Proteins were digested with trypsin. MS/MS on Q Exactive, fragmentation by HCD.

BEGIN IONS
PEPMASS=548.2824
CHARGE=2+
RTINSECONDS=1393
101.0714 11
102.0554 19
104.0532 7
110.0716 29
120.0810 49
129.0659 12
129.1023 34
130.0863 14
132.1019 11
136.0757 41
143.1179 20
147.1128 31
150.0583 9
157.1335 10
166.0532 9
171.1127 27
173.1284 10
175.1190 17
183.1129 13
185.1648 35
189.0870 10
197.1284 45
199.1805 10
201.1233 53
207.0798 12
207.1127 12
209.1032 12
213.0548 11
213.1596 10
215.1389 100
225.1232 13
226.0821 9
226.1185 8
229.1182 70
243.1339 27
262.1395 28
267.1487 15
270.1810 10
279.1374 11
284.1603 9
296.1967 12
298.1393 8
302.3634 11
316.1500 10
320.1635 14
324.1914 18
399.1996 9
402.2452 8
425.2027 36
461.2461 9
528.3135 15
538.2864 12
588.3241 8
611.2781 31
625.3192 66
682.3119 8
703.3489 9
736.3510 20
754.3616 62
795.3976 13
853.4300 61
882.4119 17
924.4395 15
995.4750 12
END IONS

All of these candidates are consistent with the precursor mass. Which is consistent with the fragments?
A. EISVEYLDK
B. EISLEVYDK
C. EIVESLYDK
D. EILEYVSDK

Answer: C
Matched ions (b and y): 5 for A, 5 for B, 8 for C and 4 for D.

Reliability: almost certain, 99%
Matched peaks:
- y1, 147.1128
- y2, 262.1395
- y3, 425.2027
- y4, 538.2864
- y5, 625.3192
- y6, 754.3616
- y7, 853.4300
- b2, 243.1339
- y1-H2O, 129.1023
- y1-NH3, 130.0863
- y6-H2O, 736.3510
- b2-H2O, 225.1232
- b3-H2O, 324.1914
- a1, 102.0554
- a2, 215.1389
- SL-CO internal, 173.1284
- SL-H2O internal, 183.1129
- IV-CO internal, 185.1648
- SL internal, 201.1233
- IV internal, 213.1596
- VE internal, 229.1182
- VES-H2O internal, 298.1393
- VES internal, 316.1500
- Imm-Y, 136.0757